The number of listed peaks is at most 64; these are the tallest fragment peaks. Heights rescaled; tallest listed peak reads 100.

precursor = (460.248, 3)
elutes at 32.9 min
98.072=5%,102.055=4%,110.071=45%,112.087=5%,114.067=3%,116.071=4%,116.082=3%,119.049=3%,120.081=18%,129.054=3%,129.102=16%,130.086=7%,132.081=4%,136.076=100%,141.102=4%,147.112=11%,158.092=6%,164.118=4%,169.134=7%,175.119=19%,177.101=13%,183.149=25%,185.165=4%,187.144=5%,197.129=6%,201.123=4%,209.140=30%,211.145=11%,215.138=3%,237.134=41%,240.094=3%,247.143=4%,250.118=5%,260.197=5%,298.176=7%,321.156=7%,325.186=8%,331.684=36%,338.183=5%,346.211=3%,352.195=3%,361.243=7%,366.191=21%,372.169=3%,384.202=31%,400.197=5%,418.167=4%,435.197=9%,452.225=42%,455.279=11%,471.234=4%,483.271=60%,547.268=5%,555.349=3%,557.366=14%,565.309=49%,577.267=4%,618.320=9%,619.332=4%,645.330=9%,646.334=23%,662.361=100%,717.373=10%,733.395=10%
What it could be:
1) HVFVYAPLNYR [confident]
Mods: none
Monoisotopic mass: 1377.7194 Da
Share of listed intensity explained: 79%
Cleavages seen: 9 of 10
Protein's organism: Pseudoramibacter alactolyticus
Neutral mass: 1377.722 Da
Order not fixed by the main ion series: H1-V2
Peaks accounted for: [(175.119, "y1"), (338.183, "y2"), (452.225, "y3"), (565.309, "y4"), (662.361, "y5"), (331.684, "y5(2+)"), (733.395, "y6"), (237.134, "b2"), (384.202, "b3"), (483.271, "b4"), (646.334, "b5"), (717.373, "b6"), (158.092, "y1-NH3"), (321.156, "y2-NH3"), (435.197, "y3-NH3"), (645.330, "y5-NH3"), (366.191, "b3-H2O"), (209.140, "a2"), (455.279, "a4"), (183.149, "internal PL-CO"), (211.145, "internal PL"), (247.143, "internal VF"), (325.186, "internal PLN"), (346.211, "internal VFV"), (110.071, "immonium H"), (112.087, "immonium R-NH3"), (120.081, "immonium F"), (136.076, "immonium Y")]

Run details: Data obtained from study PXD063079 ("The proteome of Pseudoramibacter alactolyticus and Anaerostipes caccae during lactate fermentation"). Species listed for the study: Anaerostipes caccae and Pseudoramibacter alactolyticus. Proteomics of the chain-elongating bacteria Pseudoramibacter alactolyticus and Anaerostipes caccae grown on lactate with added acetate. For P. alactolyticus, the effect of leaving out acetate on the soluble proteome was also tested by comparing cultures grown on lactate with and without acetate. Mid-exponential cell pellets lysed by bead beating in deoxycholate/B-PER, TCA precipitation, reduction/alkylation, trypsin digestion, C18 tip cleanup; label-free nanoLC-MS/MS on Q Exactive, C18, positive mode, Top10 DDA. Conditions of this sample: material: cells; time: mid-exponential phase. The digest was prepared with trypsin. How were the spectra acquired? On Q Exactive, using HCD.